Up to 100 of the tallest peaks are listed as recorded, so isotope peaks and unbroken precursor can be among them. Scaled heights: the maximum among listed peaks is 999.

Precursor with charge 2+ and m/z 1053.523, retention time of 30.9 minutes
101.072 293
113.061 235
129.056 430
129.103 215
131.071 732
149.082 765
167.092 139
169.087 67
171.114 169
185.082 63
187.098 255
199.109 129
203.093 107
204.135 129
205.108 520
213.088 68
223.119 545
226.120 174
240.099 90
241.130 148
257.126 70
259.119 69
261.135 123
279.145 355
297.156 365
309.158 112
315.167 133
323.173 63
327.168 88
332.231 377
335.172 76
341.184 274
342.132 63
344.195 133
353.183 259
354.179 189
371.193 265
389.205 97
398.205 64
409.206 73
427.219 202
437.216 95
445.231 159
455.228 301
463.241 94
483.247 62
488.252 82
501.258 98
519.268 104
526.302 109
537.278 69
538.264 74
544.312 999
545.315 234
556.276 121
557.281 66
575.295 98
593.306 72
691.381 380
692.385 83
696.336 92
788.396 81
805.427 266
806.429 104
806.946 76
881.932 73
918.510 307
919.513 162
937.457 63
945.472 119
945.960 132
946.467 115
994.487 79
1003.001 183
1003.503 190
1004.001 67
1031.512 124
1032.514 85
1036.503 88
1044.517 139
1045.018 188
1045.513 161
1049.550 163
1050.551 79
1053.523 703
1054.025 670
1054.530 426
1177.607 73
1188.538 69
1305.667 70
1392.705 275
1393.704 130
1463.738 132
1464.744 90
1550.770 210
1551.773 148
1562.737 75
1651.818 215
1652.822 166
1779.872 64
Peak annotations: 544.312 -> y5, 1053.523 -> precursor^2, 1054.025 -> precursor^2 iso1, 1054.530 -> precursor^2 iso2, 691.381 -> y6, 332.231 -> y3, 918.510 -> y8, 455.228 -> b4, 101.072 -> imm(Q), 1392.705 -> y12, 341.184 -> PDK internal, 805.427 -> y7, 545.315 -> y5 iso1, 1651.818 -> y15, 129.103 -> y1-H2O, 1550.770 -> y14, 1003.503 -> y18^2 iso1, 354.179 -> PQQ internal, 1045.018 -> precursor-H2O^2 iso1, 1003.001 -> y18^2, 226.120 -> PQ internal, 171.114 -> a2, 1652.822 -> y15 iso1, 1049.550 -> y9, 919.513 -> y8 iso1, 1045.513 -> precursor-H2O^2 iso2, 1551.773 -> y14 iso1, 1044.517 -> precursor-H2O^2, 945.960 -> y17-NH3^2, 1463.738 -> y13, 1393.704 -> y12 iso1, 204.135 -> y2, 199.109 -> b2, 556.276 -> b5, 945.472 -> y17-H2O^2, 946.467 -> y17-NH3^2 iso1, 309.158 -> b3-H2O, 526.302 -> y5-H2O, 806.429 -> y7 iso1, 437.216 -> b4-H2O, 696.336 -> b7-H2O, 1464.744 -> y13 iso1, 327.168 -> b3, 692.385 -> y6 iso1, 488.252 -> FPDK internal, 788.396 -> y7-NH3, 994.487 -> y18-NH3^2, 1050.551 -> y9 iso1, 1562.737 -> b14, 538.264 -> b5-H2O, 1177.607 -> y10, 881.932 -> y16-NH3^2, 257.126 -> QQ internal, 1305.667 -> y11, 1188.538 -> b11, 213.088 -> PD internal, 1004.001 -> y18^2 iso2, 557.281 -> b5 iso1, 1779.872 -> y16, 398.205 -> PDKG internal
Leading candidate: TPQQTSASQQMLNFPDKGK
Confidence: confident
PTMs: none
Chemical formula: C89H144N26O31S
Matched intensity: 59%
Cleavages seen: 16 of 18
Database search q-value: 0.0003
Precursor neutral mass: 2105.031 Da

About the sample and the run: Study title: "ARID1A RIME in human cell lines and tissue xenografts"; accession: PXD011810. Sampled organism(s): Homo sapiens. Experimental condition: treatment: BRG1 immunoprecipitation; extract: chromatin-bound proteins (RIME); method: Q Exactive HF, data-dependent MS2, label-free. Digestion: trypsin. Spectra were acquired by HCD fragmentation.